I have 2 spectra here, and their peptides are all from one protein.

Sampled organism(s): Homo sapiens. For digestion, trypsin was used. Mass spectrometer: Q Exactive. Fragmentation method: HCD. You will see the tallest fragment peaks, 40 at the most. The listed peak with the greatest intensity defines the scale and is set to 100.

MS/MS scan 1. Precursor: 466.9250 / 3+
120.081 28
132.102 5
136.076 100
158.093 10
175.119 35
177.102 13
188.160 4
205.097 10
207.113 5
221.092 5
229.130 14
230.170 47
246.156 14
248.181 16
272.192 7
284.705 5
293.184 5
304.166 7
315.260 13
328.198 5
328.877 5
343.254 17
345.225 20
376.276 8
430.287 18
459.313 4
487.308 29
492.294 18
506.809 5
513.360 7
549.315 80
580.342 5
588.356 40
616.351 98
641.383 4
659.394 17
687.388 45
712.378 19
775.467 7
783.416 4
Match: [TMT6plex]-LSGEAYGFVAR
Probability: 99%
Close rivals: none
Fragment assignments:
- 175.119: y1 +R
- 246.156: y2 +A
- 345.225: y3 +V
- 492.294: y4 +F
- 549.315: y5 +G
- 712.378: y6 +Y
- 783.416: y7 +A
- 343.254: b1 +[TMT6plex]-L
- 430.287: b2 +S
- 487.308: b3 +G
- 616.351: b4 +E
- 687.388: b5 +A
- 158.093: y1-NH3
- 229.130: y2-NH3
- 328.198: y3-NH3
- 315.260: a1
- 459.313: a3
- 588.356: a4
- 659.394: a5
- 177.102: int(GF-CO)
- 205.097: int(GF)
- 221.092: int(YG)
- 304.166: int(GFV)
- 120.081: immonium F
- 136.076: immonium Y
- 230.170: cleaved tag

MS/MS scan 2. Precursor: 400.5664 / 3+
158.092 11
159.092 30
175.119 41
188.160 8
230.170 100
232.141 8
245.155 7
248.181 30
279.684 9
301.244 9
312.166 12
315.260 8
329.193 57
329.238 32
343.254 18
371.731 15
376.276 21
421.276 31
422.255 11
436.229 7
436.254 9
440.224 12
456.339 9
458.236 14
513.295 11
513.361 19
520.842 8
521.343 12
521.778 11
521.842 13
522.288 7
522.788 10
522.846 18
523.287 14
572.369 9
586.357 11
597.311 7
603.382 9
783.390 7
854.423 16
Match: [TMT6plex]-VAWREPGR
Probability: 99%
Close rivals: none
Fragment assignments:
- 175.119: y1 +R
- 232.141: y2 +G
- 329.193: y3 +P
- 458.236: y4 +E
- 436.229: y7 2+ +AWR
- 329.238: b1 +[TMT6plex]-V
- 586.357: b3 +AW
- 371.731: b4 2+ +R
- 436.254: b5 2+ +E
- 513.295: b7 2+ +PG
- 158.092: y1-NH3
- 312.166: y3-NH3
- 440.224: y4-H2O
- 597.311: y5-NH3
- 783.390: y6-NH3
- 854.423: y7-NH3
- 301.244: a1
- 159.092: immonium W
- 230.170: cleaved tag

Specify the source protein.
von Willebrand factor (VWF, P04275).